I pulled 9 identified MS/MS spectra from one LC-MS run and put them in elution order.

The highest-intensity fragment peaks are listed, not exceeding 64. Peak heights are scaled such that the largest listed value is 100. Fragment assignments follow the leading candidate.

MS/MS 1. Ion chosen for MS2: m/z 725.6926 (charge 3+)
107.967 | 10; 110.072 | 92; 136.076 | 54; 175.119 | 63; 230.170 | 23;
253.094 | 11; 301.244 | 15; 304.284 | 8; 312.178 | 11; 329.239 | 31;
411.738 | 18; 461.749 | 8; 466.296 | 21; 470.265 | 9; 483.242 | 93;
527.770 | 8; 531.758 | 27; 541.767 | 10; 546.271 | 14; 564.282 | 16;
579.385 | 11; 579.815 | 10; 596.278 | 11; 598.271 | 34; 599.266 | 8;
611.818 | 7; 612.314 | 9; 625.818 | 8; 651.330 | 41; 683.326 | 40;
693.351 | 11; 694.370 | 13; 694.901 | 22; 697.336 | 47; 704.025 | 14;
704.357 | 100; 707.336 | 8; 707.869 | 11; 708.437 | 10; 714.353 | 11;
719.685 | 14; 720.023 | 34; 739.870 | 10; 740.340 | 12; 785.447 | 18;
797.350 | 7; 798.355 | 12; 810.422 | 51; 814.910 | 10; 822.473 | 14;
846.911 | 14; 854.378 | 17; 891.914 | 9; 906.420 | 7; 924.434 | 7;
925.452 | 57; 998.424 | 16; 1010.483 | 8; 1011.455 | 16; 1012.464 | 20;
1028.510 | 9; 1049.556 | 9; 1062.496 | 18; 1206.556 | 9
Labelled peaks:
110.072 → H immonium
175.119 → y1
230.170 → whole tag
253.094 → int(HD)
301.244 → a1
312.178 → y2
329.239 → b1
411.738 → b5++
466.296 → b2
483.242 → y4
531.758 → y9++
579.385 → b3
598.271 → y5
625.818 → b9++
683.326 → b10++
697.336 → y6
704.357 → p-CH4SO+++
719.685 → p-H2O+++
720.023 → p-NH3+++
739.870 → b11++
810.422 → y7
822.473 → b5
846.911 → b13++
925.452 → y8
1049.556 → b8-CH4SO
1062.496 → y9
1206.556 → y11
Likeliest peptide: [+229.1629]-VHLENM[+15.9949]GSHDIVDGNHR
Confidence: confident
PTMs: a TMT 6/10/11-plex tag on the N-terminus and oxidation on M6; Precursor neutral mass: 2174.056 Da; Stretches of unproven order: E4-N5, G7-S8, G14-N15

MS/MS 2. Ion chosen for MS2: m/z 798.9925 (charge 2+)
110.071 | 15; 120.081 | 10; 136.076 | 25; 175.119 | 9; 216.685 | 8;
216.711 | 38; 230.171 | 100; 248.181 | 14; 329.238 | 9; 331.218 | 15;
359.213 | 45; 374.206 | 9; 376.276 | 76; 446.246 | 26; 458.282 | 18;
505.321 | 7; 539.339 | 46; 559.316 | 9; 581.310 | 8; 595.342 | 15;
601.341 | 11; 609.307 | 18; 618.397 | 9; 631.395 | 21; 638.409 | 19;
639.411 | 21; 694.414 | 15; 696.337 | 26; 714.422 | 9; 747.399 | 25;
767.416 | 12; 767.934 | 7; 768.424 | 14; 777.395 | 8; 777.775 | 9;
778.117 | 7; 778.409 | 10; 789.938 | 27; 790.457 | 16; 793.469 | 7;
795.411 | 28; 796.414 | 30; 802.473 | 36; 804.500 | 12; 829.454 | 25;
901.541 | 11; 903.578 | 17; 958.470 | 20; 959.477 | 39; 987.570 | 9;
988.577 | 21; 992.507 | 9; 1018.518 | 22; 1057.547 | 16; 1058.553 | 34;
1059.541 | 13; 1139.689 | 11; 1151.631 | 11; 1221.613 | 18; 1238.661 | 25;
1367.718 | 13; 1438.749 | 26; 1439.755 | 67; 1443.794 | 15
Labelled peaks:
110.071 → H immonium
230.171 → whole tag
329.238 → b1
376.276 → y1
458.282 → b2
505.321 → y2
595.342 → b3
618.397 → y3
694.414 → b4
793.469 → b5
804.500 → y5
903.578 → y6
1139.689 → y8
Likeliest peptide: [+229.1629]-VEHVVSVLEK[+229.1629]
Confidence: confident
PTMs: a TMT 6/10/11-plex tag on the N-terminus and a TMT 6/10/11-plex tag on K10; Precursor neutral mass: 1595.970 Da; Stretches of unproven order: S6-V7
Further peaks fit a co-eluting peptide: [+229.1629]-ESYSVYVYK[+229.1629] (2+), giving b2 446.246, y2 539.339, b3 609.307, y3 638.409, b4 696.337, b5 795.411, b6 958.470, y6 987.570, b7 1057.547

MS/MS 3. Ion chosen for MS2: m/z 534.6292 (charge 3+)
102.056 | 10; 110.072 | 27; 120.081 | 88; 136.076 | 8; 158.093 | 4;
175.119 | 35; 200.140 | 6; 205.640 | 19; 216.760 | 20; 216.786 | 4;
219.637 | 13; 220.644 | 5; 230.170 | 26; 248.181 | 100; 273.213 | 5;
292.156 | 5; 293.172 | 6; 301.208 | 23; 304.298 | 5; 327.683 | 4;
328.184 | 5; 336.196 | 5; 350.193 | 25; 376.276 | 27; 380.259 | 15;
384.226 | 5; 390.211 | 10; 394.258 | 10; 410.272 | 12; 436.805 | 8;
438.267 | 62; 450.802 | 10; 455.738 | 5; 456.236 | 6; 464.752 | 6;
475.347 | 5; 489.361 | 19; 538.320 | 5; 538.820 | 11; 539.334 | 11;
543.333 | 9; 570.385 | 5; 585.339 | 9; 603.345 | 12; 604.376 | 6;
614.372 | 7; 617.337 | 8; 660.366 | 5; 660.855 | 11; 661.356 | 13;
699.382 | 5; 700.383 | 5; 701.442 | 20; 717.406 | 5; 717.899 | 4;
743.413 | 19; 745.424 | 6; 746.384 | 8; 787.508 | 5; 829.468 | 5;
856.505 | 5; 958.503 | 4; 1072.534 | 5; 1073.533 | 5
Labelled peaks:
102.056 → E immonium
158.093 → y1-NH3
175.119 → y1
230.170 → whole tag
390.211 → y4
543.333 → b3
614.372 → b4
617.337 → y6
743.413 → b5
746.384 → y7
856.505 → b6
Likeliest peptide: [+229.1629]-IAEAEIENLSGAR
Confidence: probable
PTMs: a TMT 6/10/11-plex tag on the N-terminus; Precursor neutral mass: 1600.866 Da; Stretches of unproven order: I1-E3, N8-L9, S10-A12

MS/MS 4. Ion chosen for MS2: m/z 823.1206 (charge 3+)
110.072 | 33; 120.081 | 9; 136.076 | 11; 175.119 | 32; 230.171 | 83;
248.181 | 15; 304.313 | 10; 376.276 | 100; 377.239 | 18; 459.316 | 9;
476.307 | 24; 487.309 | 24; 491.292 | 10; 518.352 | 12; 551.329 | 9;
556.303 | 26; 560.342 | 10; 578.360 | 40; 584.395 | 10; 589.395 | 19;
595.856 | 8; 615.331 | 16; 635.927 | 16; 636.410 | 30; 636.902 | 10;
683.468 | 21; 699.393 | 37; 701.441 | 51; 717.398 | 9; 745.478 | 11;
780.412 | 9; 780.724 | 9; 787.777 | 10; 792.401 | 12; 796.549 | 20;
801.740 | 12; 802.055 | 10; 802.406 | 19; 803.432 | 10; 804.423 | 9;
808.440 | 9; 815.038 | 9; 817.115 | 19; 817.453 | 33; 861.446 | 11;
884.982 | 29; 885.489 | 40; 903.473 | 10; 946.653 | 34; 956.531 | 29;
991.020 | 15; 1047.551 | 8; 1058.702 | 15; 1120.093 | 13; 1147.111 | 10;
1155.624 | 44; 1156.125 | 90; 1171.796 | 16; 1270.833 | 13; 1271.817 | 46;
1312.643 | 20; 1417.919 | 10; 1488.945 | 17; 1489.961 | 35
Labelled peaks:
110.072 → H immonium
175.119 → y1
230.171 → whole tag
459.316 → a3
487.309 → b3
556.303 → y4
578.360 → b7++
699.393 → b5
817.115 → p-H2O+++
817.453 → p-NH3+++
884.982 → y14++
885.489 → y14++ iso1
956.531 → b15++
991.020 → y16++
1047.551 → y17++
1147.111 → b18++
1312.643 → y12
Likeliest peptide: [+229.1629]-SGLPDVK[+229.1629]PSGASLEDIMHR
Confidence: probable
PTMs: a TMT 6/10/11-plex tag on the N-terminus and a TMT 6/10/11-plex tag on K7; Precursor neutral mass: 2466.340 Da; Stretches of unproven order: S1-G2, P4-D5, V6-K7, P8-D15, I16-H18
Further peaks fit a co-eluting peptide: [+229.1629]-FVIK[+229.1629]PIDK[+229.1629] (2+), giving y1 376.276, b2 476.307, b3 589.395, y4 701.441, b4 946.653, y5 1058.702, b7 1271.817

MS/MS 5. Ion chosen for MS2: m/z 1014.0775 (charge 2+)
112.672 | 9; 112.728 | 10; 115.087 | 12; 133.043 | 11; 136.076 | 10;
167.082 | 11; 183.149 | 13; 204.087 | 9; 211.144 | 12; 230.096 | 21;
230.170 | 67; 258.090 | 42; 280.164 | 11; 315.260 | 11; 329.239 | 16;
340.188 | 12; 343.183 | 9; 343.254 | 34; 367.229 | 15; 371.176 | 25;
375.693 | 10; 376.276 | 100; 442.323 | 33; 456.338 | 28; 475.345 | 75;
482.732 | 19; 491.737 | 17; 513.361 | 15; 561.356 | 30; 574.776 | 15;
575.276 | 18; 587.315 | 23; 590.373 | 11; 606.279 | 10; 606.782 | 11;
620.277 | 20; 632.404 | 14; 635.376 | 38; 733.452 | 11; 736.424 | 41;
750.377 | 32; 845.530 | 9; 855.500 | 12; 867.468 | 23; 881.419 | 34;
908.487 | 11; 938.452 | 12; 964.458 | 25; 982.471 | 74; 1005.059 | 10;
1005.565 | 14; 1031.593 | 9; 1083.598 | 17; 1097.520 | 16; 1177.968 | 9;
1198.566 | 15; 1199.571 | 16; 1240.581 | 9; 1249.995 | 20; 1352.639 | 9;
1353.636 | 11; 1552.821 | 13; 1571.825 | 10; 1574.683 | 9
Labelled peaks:
230.170 → whole tag
315.260 → a1
343.254 → b1
376.276 → y1
456.338 → b2
475.345 → y2
513.361 → b3
590.373 → y3
845.530 → y6
1005.565 → p-NH3++
1031.593 → y8
1552.821 → b13
1571.825 → y13
Likeliest peptide: [+229.1629]-LLGPQEEGEGVVDVK[+229.1629]
Confidence: confident
PTMs: a TMT 6/10/11-plex tag on the N-terminus and a TMT 6/10/11-plex tag on K15; Protein match: Peroxisomal membrane protein PEX14 (Pex14, Q642G4); Precursor neutral mass: 2026.140 Da; Stretches of unproven order: P4-E7, G8-E9, G10-V12

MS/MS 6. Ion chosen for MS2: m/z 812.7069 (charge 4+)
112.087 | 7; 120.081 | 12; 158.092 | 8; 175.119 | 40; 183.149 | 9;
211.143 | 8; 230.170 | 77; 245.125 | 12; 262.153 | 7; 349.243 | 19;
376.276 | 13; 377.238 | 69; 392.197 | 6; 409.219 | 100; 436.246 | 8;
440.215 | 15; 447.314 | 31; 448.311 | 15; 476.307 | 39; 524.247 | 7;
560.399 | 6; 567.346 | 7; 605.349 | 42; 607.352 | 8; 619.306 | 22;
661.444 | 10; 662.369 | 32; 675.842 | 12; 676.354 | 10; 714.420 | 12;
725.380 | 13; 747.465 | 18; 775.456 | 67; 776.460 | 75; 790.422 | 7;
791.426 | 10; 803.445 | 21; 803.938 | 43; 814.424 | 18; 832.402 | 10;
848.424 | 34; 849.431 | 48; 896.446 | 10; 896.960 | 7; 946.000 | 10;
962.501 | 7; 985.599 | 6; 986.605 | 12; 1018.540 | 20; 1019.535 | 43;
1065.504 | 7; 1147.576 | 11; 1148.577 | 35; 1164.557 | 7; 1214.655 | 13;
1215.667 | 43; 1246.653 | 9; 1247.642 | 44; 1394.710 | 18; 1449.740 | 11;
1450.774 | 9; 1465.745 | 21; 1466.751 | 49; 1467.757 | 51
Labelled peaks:
230.170 → whole tag
376.276 → y1
436.246 → b2-H2O
447.314 → y2
560.399 → y3
567.346 → b3
619.306 → b9++
661.444 → y4
675.842 → b10++
725.380 → b11++
896.446 → b15++
946.000 → b16++
1449.740 → b11
Likeliest peptide: [+229.1629]-SHLPQDSQDLVLGGDVPISSIQATIAK[+229.1629]
Confidence: probable
PTMs: a TMT 6/10/11-plex tag on the N-terminus and a TMT 6/10/11-plex tag on K27; Protein match: Tyrosine-protein phosphatase non-receptor type 23 (Ptpn23, O88902); Precursor neutral mass: 3246.798 Da; Stretches of unproven order: S1-L3, P4-D9, L12-D15, P17-A23

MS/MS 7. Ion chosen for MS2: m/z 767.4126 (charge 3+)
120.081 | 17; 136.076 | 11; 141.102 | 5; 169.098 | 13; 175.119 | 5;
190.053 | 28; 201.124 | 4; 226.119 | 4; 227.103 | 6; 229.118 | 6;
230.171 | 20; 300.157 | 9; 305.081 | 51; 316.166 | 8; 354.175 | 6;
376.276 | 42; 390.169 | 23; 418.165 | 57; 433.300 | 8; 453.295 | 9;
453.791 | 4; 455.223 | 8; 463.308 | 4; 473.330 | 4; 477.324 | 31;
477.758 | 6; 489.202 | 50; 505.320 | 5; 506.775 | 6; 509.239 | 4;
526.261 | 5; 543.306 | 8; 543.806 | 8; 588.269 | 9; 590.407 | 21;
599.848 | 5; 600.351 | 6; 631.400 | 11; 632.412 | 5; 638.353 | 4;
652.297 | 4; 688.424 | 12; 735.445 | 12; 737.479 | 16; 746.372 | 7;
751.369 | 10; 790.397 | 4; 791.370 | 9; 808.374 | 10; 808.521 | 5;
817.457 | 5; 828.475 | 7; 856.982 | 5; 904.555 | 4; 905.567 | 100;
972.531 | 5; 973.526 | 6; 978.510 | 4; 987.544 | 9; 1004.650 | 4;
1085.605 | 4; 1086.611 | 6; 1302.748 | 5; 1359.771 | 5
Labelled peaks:
120.081 → F immonium
141.102 → int(PA-CO)
169.098 → int(PA)
190.053 → b1
201.124 → int(DL-CO)
226.119 → int(PGA)
229.118 → int(DL)
230.171 → whole tag
300.157 → int(DLA)
305.081 → b2
316.166 → int(PAF)
354.175 → int(PGAAG)
376.276 → y1
390.169 → a3
418.165 → b3
477.324 → y2
489.202 → b4
588.269 → b5
590.407 → y3
737.479 → y4
808.521 → y5
828.475 → y15++
856.982 → y16++
905.567 → y6
1302.748 → y10
1359.771 → y11
Likeliest peptide: [+42.0106]-M[+15.9949]DLAVGPGAAGPSNVPAFLTK[+229.1629]
Confidence: confident
PTMs: acetylation on the N-terminus, oxidation on M1 and a TMT 6/10/11-plex tag on K21; Protein match: Heat shock transcription factor 1 (Hsf1, A0A8I5Y5J6); Precursor neutral mass: 2299.216 Da; Stretches of unproven order: P7-A10, P12-V15

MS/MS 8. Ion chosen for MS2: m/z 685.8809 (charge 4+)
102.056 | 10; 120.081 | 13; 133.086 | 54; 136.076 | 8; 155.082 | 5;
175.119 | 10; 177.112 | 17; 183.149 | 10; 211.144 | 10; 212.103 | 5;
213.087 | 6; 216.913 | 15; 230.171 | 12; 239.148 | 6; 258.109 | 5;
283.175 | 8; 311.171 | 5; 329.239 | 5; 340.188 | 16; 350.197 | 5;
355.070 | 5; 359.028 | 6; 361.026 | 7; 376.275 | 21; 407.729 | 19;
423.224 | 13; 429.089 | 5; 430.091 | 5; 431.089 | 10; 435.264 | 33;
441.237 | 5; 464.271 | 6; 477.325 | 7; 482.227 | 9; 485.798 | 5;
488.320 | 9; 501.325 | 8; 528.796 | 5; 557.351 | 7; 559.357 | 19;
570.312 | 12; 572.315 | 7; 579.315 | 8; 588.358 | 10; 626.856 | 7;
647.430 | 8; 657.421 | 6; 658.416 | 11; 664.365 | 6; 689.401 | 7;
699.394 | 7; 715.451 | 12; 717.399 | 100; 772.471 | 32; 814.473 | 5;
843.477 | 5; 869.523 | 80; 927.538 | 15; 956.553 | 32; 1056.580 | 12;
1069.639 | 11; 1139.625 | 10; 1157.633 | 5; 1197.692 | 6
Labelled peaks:
102.056 → E immonium
155.082 → int(PG)
175.119 → y1
183.149 → int(PL-CO)
211.144 → int(PL)
212.103 → int(PGG)
230.171 → whole tag
258.109 → int(EGA)
311.171 → int(PGGV)
329.239 → b1
340.188 → int(EPL)
435.264 → y9++
441.237 → int(PLET)
488.320 → y4
501.325 → b3
559.357 → y5
588.358 → b4
689.401 → a5
699.394 → b5-H2O
715.451 → y7
717.399 → b5
772.471 → y8
869.523 → y9
927.538 → b7
956.553 → y10
1056.580 → b8
1069.639 → y11
1139.625 → b9-H2O
1157.633 → b9
1197.692 → y13
Likeliest peptide: [+229.1629]-VTASEPLETLGSEGALSPGGVASLLR
Confidence: confident
PTMs: a TMT 6/10/11-plex tag on the N-terminus; Precursor neutral mass: 2739.494 Da; Stretches of unproven order: T2-A3, P6-L7, L10-E13, G14-A15, G20-V21, S23-L25

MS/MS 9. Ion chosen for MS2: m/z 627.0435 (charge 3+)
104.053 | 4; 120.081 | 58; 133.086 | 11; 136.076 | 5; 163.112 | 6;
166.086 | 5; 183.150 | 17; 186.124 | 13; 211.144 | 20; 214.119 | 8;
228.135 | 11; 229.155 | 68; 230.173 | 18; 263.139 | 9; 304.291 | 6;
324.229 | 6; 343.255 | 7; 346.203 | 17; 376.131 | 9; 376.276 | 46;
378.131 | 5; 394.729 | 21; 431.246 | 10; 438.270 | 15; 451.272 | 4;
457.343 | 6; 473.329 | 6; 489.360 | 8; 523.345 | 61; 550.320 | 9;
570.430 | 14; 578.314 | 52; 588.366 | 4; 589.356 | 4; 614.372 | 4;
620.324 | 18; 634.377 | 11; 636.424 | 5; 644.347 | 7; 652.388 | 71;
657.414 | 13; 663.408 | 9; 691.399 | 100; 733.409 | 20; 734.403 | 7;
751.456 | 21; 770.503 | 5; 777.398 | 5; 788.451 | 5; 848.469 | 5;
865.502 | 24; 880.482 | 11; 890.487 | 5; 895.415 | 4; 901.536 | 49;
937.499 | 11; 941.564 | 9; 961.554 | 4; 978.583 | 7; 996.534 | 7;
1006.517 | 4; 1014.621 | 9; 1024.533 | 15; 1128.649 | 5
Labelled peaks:
120.081 → F immonium
183.150 → int(LP-CO)
186.124 → int(NV-CO)
211.144 → int(LP)
214.119 → int(NV)
228.135 → int(LN)
230.173 → whole tag
324.229 → int(LPL)
376.276 → y1
431.246 → b2
438.270 → int(PLLN)
523.345 → y2
550.320 → a3
578.314 → b3
634.377 → y3-H2O
652.388 → y3
663.408 → a4
691.399 → b4
751.456 → y4
788.451 → b5
848.469 → y5-NH3
865.502 → y5
901.536 → b6
961.554 → y6-NH3
978.583 → y6
1014.621 → b7
Likeliest peptide: [+229.1629]-SNFLPLLNVEFK[+229.1629]
Confidence: confident
PTMs: a TMT 6/10/11-plex tag on the N-terminus and a TMT 6/10/11-plex tag on K12; Precursor neutral mass: 1878.109 Da; Stretches of unproven order: S1-N2

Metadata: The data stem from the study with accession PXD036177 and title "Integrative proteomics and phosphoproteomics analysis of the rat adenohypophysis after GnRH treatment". The sample was sourced from Rattus norvegicus. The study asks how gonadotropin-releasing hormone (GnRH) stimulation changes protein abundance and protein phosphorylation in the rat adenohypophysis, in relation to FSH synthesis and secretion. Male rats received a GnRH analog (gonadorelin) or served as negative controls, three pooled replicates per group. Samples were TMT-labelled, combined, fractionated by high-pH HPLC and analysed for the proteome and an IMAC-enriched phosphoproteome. The sample: material: adenohypophysis; multiplexed conditions: negative control and GnRH (gonadorelin) treated. Protease: trypsin. Setup: Q Exactive HF, HCD.